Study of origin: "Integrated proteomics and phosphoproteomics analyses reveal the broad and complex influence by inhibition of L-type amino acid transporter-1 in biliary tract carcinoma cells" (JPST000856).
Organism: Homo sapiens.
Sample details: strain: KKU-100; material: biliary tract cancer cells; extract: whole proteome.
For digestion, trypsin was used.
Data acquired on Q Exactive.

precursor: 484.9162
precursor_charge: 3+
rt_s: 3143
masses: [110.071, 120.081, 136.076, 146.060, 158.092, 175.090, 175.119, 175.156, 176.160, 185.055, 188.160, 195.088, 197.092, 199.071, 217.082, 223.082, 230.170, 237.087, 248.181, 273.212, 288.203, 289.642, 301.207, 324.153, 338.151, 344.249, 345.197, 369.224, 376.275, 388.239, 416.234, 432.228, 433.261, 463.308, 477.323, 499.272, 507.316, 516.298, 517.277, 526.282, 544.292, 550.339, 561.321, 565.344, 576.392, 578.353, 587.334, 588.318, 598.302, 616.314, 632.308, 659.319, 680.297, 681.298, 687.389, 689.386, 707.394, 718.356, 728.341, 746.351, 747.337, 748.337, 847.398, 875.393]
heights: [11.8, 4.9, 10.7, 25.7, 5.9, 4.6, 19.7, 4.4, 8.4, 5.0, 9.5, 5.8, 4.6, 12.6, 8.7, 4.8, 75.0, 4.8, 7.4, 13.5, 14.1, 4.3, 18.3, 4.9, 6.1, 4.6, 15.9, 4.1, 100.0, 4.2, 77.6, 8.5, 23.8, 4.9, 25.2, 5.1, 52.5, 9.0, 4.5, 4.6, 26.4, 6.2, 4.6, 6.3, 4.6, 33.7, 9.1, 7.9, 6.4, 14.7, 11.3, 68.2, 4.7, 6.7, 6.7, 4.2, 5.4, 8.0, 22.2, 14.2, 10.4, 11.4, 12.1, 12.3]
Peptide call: [+229.1629]-ADQDSEAMK[+229.1629]
Match confidence: 0.99
Modified residues: a TMT 6/10/11-plex tag on the N-terminus and a TMT 6/10/11-plex tag on K9; Formula: C54[13C]8H103N13[15N]2O22S; Mass error: -4.4 ppm; Share of listed intensity explained: 63%; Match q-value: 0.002; Protein match: Talin-1 (TLN1, Q9Y490); Location: 2446-2454; Organism: Homo sapiens
Ions assigned:
ion	m/z
int(SE-H2O)	199.071
int(SE)	217.082
intact tag	230.170
a1	273.212
b1	301.207
y4-H2O^2	345.197
y1	376.275
a2	388.239
b2	416.234
y2	507.316
a3	516.298
b3-H2O	526.282
b3	544.292
y3-NH3	561.321
y3	578.353
b4	659.319
y4-H2O	689.386
y4	707.394
a5	718.356
b5-H2O	728.341
b5	746.351
a6	847.398
b6	875.393